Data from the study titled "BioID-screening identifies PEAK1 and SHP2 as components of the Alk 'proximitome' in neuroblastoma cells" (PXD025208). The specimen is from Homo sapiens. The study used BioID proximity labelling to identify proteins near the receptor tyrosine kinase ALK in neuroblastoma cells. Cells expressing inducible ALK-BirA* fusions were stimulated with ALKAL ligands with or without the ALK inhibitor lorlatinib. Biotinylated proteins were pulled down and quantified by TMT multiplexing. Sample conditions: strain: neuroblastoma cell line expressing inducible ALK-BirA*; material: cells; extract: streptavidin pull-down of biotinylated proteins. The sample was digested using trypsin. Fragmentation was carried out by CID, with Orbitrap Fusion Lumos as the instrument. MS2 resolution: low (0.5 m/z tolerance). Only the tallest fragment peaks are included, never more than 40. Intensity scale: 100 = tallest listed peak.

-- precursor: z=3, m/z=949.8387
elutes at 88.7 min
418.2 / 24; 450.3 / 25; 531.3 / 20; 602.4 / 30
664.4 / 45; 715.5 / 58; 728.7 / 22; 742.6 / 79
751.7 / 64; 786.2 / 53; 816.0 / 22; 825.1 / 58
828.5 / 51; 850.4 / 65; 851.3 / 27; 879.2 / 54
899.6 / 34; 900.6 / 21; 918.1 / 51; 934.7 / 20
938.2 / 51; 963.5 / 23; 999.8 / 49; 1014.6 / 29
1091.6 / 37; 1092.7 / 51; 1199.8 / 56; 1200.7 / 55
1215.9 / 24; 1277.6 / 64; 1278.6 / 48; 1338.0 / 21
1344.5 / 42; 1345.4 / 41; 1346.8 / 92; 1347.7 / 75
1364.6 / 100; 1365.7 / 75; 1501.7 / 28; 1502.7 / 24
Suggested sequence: (tmtpro)-LIALLANGEFHSGEQLGETLGMSR [0.99]
Formula: C118[13C]7H204N32[15N]2O39S; Theoretical neutral mass: 2846.4921 Da; Explained intensity: 84%; Backbone bonds with an ion: 15 of 23; Protein: Bifunctional ligase/repressor BirA (birA, P06709); Position in protein: 10-33; Species: Escherichia coli; Observed mass: 2846.494 Da; Order taken from the database: G8-E9, G13-E14, G17-E18, T19-R24
Assignments: y6 at 664.4, y8 at 850.4, y9 at 963.5, y10 at 1091.6, y12 at 1277.6, y13 at 1364.6, y14 at 1501.7, y14^2+ at 751.7, y15^2+ at 825.1, y17^2+ at 918.1, y23^2+ at 1215.9, b1 at 418.2, b2 at 531.3, b3 at 602.4, b4 at 715.5, b5 at 828.5, b6 at 899.6, b10 at 1346.8, b11^2+ at 742.6, b12^2+ at 786.2, b14^2+ at 879.2, b16^2+ at 999.8, b18^2+ at 1092.7, y15-H2O^2+ at 816.0, y4 or b6^2+ at 450.3, b9 or b20^2+ at 1199.8, y8 iso1 at 851.3, b6 iso1 at 900.6, y12 iso1 at 1278.6, b10 iso1 at 1347.7, y13 iso1 at 1365.7, y14 iso1 at 1502.7